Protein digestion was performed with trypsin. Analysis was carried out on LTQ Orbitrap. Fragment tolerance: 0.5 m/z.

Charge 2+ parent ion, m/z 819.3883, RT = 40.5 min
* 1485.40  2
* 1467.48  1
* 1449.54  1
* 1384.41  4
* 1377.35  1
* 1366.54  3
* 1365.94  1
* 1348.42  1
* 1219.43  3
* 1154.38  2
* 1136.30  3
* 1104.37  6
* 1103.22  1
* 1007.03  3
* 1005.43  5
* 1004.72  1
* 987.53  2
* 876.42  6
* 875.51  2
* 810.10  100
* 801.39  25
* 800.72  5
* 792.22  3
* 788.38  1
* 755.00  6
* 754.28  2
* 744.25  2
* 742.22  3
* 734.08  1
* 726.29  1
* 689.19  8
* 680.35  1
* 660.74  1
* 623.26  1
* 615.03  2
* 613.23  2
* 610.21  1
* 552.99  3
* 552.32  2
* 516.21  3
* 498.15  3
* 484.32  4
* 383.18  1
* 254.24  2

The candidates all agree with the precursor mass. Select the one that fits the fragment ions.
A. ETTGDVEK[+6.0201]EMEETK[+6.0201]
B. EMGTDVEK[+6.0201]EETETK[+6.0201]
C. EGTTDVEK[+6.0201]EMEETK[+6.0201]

(B)

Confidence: 99%
Ions assigned: 254.24 y(2), 383.18 y(3), 484.32 y(4), 613.23 y(5), 742.22 y(6), 876.42 y(7), 1005.43 y(8), 1104.37 y(9), 552.99 y(9) 2+, 1219.43 y(10), 689.19 y(12) 2+, 755.00 y(13) 2+, 1154.38 b(10), 1384.41 b(12), 1485.40 b(13), 516.21 b(5)-H2O, 615.03 b(6)-H2O, 1136.30 b(10)-H2O, 1366.54 b(12)-H2O, 810.10 precursor-H2O 2+